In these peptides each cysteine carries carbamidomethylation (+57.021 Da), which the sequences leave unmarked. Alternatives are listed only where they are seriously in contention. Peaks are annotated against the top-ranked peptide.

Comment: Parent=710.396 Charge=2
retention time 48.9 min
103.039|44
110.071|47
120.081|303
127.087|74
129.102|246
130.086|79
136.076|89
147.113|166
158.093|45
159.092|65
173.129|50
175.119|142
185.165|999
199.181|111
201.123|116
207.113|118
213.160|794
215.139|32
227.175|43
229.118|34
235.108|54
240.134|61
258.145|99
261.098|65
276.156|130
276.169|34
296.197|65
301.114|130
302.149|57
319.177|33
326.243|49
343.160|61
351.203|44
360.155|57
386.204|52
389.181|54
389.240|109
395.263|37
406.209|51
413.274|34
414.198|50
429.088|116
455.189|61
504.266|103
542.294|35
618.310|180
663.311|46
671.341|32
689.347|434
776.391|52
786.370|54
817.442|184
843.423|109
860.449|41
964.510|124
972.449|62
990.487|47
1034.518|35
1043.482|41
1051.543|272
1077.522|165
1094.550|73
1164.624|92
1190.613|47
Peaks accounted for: Imm-F at 120.08, y1-H2O at 129.10, y1-NH3 at 130.09, y1 at 147.11, y2-H2O at 258.15, y2 at 276.16, int(AND) at 301.11, int(NDI) at 343.16, y3 at 389.24, int(ANDI) at 414.20, y4 at 504.27, y5 at 618.31, y6-H2O at 671.34, y6 at 689.35, y7 at 817.44, y8 at 964.51, y9-NH3 at 1034.52, y9 at 1051.54, y10 at 1164.62
Plausible peptides:
1. [+43.0058]-VLISFKANDIEK 95%
Modifications: carbamylation on the N-terminus; Chemical formula: C64H106N16O20; Theoretical neutral mass: 1418.7769 Da; Source protein: Actin-related protein 2/3 complex subunit 5 (ARPC5, O15511); Position in protein: 82-93; Protein's organism: Homo sapiens; Residues the ladder does not order: V1-L2

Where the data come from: The biological material was derived from Homo sapiens. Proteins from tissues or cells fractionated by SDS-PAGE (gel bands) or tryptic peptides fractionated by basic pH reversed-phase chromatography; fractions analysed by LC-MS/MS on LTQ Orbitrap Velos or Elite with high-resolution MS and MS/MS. Recorded for this sample: clinical group: histologically normal; time: adult; material: platelets; extract: SDS-PAGE gel protein fractionation; method: gel fractionation, LTQ Orbitrap Velos; fraction: 07. Enzyme: trypsin. Dissociation method: HCD.